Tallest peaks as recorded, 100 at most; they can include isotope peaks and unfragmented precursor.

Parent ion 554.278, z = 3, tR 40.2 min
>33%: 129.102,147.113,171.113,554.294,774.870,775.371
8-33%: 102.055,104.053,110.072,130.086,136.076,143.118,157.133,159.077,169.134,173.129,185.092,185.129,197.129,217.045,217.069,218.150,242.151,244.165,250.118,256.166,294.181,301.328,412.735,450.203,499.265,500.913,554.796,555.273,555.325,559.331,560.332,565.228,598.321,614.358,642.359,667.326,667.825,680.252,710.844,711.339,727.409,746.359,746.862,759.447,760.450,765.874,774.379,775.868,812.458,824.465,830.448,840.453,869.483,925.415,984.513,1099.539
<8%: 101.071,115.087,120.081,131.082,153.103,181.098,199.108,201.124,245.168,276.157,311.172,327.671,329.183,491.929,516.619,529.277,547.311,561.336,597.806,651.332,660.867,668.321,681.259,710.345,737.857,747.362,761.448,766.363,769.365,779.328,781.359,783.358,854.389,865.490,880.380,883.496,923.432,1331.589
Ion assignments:
147.113: y1+
218.150: y2+
450.203: y4+
565.228: y5+
710.345: y13++
774.379: y15++
171.113: b2+
242.151: b3+
329.183: b4+
883.496: b9+
129.102: y1-H2O+
130.086: y1-NH3+
201.124: y2-NH3+
765.874: y15-NH3++
153.103: b2-H2O+
311.172: b4-H2O+
865.490: b9-H2O+
597.806: b12-NH3++
143.118: a2+
555.325: int(PRTVT)
102.055: imm. E
Proposed sequence: LGASPRTVTVNDCEAK
Assignment confidence: 90%
Molecular formula: C68H117N21O25S; Calculated mass: 1659.8250 Da; Backbone bonds with an ion: 9 of 15; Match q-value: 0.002; Source protein: Sodium- and chloride-dependent GABA transporter 3 (Slc6a11, P31650); Organism: Mus musculus; Observed mass: 1659.812 Da; Order taken from the database: P5-T9, V10-N11, C13-E14

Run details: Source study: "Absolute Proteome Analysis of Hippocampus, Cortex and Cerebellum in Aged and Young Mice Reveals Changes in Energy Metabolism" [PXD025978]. Origin (species): Mus musculus. Conditions of this sample: strain: C57BL/10J; extract: SDS lysate, MED FASP LysC and trypsin digest. Digestion protease: trypsin. Acquisition: HCD on Q Exactive HF.